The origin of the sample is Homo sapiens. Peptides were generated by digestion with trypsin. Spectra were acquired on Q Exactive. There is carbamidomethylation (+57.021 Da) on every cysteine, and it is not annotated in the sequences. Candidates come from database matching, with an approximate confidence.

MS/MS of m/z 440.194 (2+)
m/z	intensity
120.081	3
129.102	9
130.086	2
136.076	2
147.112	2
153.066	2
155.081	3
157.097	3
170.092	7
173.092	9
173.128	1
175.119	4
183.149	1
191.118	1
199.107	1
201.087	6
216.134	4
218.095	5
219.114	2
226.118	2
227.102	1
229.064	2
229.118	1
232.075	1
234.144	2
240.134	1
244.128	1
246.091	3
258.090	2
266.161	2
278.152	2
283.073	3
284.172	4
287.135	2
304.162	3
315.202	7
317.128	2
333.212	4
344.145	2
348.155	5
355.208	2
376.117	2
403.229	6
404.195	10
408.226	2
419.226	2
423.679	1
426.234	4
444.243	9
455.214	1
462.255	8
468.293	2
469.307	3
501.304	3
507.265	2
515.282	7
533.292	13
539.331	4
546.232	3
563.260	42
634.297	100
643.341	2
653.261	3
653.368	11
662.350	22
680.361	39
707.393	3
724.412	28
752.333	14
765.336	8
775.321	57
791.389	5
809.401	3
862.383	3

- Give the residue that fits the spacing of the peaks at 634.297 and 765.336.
  The gap comes to 131.039. The residue that fits is methionine (M), residue mass 131.040.

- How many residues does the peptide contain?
  Peptide length = 7 residues.

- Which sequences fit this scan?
  NMACVQ[Deamidated]R
Confidence in the match: confident, 99%

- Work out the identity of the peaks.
  y5: 634.297
y4: 563.260
y6: 765.336
y3: 403.229
a2: 218.095
y1: 175.119
y4-NH3: 546.232
b2: 246.091
y2: 304.162
y2-NH3: 287.135
b3: 317.128
b2-NH3: 229.064

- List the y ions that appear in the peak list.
  y1, y2, y3, y4, y5 and y6.

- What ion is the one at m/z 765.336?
  That peak, m/z 765.336, is y6: the last 6 residues (MACVQR), charge 1+.

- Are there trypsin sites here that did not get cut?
  Zero missed sites.

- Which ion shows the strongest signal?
  m/z 634.297 corresponds to y5, i.e. the last 5 residues (ACVQR), charge 1+.